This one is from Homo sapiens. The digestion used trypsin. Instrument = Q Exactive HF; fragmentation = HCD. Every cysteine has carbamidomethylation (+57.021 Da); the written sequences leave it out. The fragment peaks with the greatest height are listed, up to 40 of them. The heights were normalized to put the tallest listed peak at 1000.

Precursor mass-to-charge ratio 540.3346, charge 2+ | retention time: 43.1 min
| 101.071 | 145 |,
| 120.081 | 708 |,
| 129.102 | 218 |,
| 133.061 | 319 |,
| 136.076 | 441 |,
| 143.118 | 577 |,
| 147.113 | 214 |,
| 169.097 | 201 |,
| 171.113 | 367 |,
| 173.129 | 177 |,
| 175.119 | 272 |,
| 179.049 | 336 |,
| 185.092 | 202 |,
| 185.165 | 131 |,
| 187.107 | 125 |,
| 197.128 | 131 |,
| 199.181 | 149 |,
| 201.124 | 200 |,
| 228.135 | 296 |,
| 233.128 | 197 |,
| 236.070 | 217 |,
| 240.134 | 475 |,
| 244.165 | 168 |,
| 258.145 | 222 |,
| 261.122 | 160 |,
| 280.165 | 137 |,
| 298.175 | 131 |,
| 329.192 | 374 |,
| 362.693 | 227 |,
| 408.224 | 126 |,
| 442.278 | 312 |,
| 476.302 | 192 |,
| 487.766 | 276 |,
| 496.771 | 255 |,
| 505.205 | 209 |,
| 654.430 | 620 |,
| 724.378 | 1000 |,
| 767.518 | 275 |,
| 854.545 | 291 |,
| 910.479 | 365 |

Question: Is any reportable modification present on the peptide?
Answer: No, none.

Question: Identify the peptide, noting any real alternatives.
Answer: AGPSLLVLGPR
Confidence: almost certain

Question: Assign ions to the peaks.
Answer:
y6	654.430
y3	329.192
y4	442.278
y8	854.545
y7	767.518
y1	175.119
y9²⁺	476.302
a2	101.071
internal PSL-H2O	280.165
internal PSL	298.175
b5-H2O	408.224

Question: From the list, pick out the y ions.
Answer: y1, y3, y4, y6, y7, y8 and y9.

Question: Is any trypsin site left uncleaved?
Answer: Count: 0.

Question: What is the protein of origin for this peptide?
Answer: Unconventional myosin-XVIIIa (MYO18A, Q92614), residues 438 to 448.